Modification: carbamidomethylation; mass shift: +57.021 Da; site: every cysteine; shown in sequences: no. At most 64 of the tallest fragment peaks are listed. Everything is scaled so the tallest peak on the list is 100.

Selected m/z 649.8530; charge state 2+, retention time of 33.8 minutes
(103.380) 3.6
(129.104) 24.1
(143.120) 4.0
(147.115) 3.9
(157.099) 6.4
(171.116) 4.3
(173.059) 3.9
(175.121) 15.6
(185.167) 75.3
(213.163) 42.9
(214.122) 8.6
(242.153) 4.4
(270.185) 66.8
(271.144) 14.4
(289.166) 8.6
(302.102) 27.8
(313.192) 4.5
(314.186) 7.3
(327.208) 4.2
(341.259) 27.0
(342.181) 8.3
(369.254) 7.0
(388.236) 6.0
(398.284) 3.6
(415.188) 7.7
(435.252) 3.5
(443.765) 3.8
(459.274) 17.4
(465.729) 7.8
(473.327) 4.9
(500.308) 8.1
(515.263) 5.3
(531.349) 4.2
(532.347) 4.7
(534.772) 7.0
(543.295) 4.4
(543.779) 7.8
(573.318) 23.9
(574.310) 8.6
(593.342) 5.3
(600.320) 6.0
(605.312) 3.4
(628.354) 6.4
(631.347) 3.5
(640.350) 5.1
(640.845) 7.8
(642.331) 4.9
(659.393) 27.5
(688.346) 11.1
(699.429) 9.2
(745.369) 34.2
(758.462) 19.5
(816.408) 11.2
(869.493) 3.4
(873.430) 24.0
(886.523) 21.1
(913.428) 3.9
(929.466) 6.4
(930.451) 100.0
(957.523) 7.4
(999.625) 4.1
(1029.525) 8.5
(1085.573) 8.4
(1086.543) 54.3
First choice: VIGVGGAGN[+0.9840]NAVNR
How sure: moderate
Alternatives: VIGVGGAGNN[+0.9840]AVNR - very weak
Measured neutral mass: 1297.691 Da
Annotation, taking the likeliest candidate:
930.451 y10
185.167 a2
270.185 b3
1086.543 y12
213.163 b2
745.369 y7
341.259 a4
129.104 internal-GV-CO
873.430 y9
573.318 y5
459.274 y4
175.121 y1
271.144 internal-GVGG
816.408 y8
688.346 y6
289.166 y2
214.122 internal-VN
1029.525 y11
543.779 y12++
640.845 parent-H2O++
465.729 y10++
369.254 b4
157.099 internal-GV
388.236 y3
600.320 y13++
515.263 y11++
171.116 internal-IG
327.208 internal-IGVG
143.120 internal-IG-CO
173.059 internal-GN[+0.9840]
913.428 y10-NH3

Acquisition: The sample: material: bacterial cells; medium: meat simulation medium; time: exponential growth phase. The proteins had been digested by trypsin. Acquired on Q Exactive HF-X with HCD.